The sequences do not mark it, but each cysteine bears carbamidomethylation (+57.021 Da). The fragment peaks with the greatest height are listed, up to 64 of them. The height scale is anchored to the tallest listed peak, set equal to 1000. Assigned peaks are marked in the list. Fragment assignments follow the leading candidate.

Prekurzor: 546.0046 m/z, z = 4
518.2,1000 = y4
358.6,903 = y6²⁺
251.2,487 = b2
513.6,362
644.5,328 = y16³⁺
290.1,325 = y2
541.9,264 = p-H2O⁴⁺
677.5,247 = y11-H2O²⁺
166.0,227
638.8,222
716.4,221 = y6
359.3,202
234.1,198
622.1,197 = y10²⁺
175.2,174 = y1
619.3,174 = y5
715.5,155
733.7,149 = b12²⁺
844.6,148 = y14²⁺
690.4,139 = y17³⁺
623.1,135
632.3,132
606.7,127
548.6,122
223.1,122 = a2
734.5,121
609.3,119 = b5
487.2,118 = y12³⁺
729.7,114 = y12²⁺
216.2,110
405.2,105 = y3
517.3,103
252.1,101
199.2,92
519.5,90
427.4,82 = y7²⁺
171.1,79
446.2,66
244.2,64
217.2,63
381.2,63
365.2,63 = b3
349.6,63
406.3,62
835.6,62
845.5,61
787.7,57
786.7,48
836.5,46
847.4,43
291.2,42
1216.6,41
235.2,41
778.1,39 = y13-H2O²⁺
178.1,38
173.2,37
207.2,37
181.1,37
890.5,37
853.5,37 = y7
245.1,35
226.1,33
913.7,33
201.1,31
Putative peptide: IHNEDNSQFKDHPTLN[+0.9840]DR (fairly high)
Elemental formula: C91H137N29O34
Monoisotopic mass: 2179.9883 Da
Precursor error: +0.5 ppm
Matched intensity: 60%
Bond coverage: 14 of 17
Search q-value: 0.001
Order taken from the database: S7-Q8, F9-D11

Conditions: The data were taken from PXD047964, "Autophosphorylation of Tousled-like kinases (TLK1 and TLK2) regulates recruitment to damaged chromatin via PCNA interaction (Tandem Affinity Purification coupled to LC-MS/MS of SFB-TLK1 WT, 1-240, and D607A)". Sample origin: Homo sapiens. Digestion was done with trypsin. Recorded on Orbitrap Fusion Lumos. Fragment masses are of low resolution, good to about 0.5 m/z.